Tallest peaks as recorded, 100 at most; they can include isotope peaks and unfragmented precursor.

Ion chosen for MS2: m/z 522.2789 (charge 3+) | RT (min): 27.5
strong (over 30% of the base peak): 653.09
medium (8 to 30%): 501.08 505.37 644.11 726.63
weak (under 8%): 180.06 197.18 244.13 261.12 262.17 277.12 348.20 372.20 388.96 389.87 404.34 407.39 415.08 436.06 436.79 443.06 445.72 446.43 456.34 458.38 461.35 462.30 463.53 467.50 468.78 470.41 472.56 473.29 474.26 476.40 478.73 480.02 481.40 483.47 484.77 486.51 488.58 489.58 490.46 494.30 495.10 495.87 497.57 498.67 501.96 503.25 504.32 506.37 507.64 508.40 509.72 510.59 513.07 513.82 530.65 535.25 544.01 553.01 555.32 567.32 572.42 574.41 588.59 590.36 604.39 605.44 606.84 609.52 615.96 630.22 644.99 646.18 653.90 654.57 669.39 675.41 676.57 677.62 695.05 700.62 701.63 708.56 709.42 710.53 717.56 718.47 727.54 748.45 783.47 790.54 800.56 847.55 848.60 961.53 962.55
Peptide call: LM(ox)SLEKGDAVTSVAK 99%
Mods: oxidation on M2; Calculated monoisotopic mass: 1563.8178 Da; Error: -1.9 ppm; Bonds covered: 9 of 14; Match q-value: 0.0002; Residues whose order the peaks leave open: G7-D8, T11-K15
Peak annotations: 653.09 [y13++], 726.63 [y14++], 644.11 [y13-H2O++], 505.37 [y5], 609.52 [y12++], 261.12 [b2], 604.39 [y6], 675.41 [y7], 506.37 [y5 isotope], 488.58 [y10++], 553.01 [y11++], 481.40 [b9++], 445.72 [b8++], 847.55 [y9], 676.57 [y7 isotope], 848.60 [y9 isotope], 605.44 [y6 isotope]

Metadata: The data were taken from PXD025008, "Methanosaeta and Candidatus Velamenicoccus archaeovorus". Experimental condition: run type: fraction series; organism: Methanosaeta and Candidatus Velamenicoccus archaeovorus (enrichment culture); material: cells; medium: methanogenic medium with limonene as carbon source; extract: 10 000 S pellet (10kS cells); fraction: gel slice 04. Digest: trypsin. Acquisition: CID on LTQ Orbitrap Velos. Fragment masses are of low resolution, good to about 0.5 m/z.